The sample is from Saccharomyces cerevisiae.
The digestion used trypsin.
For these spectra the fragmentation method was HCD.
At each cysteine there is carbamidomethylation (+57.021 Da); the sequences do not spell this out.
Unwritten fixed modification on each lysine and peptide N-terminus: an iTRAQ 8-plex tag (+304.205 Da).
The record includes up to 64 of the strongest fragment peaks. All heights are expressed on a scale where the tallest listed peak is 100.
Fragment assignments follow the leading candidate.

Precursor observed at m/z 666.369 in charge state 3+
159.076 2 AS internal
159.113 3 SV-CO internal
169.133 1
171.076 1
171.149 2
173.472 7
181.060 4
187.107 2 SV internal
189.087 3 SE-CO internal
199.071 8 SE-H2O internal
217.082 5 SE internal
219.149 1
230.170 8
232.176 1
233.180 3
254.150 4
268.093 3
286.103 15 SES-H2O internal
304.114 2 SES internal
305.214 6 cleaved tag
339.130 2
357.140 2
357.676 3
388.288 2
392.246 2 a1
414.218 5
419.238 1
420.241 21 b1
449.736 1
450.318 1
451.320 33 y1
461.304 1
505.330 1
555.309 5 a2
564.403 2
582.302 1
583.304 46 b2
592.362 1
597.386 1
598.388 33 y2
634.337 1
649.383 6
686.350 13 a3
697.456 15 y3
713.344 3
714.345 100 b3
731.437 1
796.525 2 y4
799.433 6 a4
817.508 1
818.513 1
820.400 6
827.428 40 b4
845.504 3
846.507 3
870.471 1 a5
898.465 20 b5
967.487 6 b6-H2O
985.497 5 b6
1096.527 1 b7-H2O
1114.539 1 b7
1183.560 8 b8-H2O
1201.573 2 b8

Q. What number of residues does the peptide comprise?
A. Peptide length = 12 residues.

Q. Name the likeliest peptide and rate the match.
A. DYMLASESVVFK [almost certain, 99%]

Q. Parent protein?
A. Amidophosphoribosyltransferase (ADE4, P04046), residues 207 to 218.

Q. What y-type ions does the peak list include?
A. y1, y2, y3 and y4.

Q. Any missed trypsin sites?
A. No missed sites.